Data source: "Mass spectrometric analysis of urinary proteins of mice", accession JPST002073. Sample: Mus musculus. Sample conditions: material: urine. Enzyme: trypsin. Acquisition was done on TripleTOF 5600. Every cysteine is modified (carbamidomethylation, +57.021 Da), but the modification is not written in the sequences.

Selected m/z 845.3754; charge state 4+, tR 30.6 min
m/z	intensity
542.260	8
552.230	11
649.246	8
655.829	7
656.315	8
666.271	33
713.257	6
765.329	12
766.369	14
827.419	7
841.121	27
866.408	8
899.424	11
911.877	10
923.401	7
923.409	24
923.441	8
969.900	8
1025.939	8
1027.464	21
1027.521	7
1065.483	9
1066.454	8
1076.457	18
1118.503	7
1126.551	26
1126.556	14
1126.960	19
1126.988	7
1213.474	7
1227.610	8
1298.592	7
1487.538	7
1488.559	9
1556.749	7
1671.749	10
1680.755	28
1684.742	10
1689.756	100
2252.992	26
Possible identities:
1. LADNQNKDQVTTLDVHVCDCEGTVNNCMK - 0.90
PTMs: only the fixed ones | Calculated mass: 3377.4745 Da | Mass error: -0.6 ppm | Explained intensity: 68% | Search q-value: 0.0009 | Protein match: Cadherin-1 (Cdh1, P09803) | Measured neutral mass: 3377.472 Da | Order not shown by the fragments: L1-Q5, N6-D8, L13-D14, V15-V17, C18-E21, G22-T23, N26-K29
Assignments: 552.230 (y4) | 666.271 (y5) | 765.329 (y6) | 923.409 (y8) | 1487.538 (y12) | 911.877 (y15^2) | 1025.939 (y17^2) | 1076.457 (y18^2) | 1126.960 (y19^2) | 542.260 (b5) | 899.424 (b8) | 1027.464 (b9) | 1126.551 (b10) | 1227.610 (b11) | 1556.749 (b14) | 649.246 (y5-NH3) | 766.369 (b7-H2O) | 655.829 (b12-H2O^2) | 656.315 (b12-NH3^2) | 1298.592 (b23-H2O^2) | 841.121 (p-NH3^4) | 1689.756 (p^2)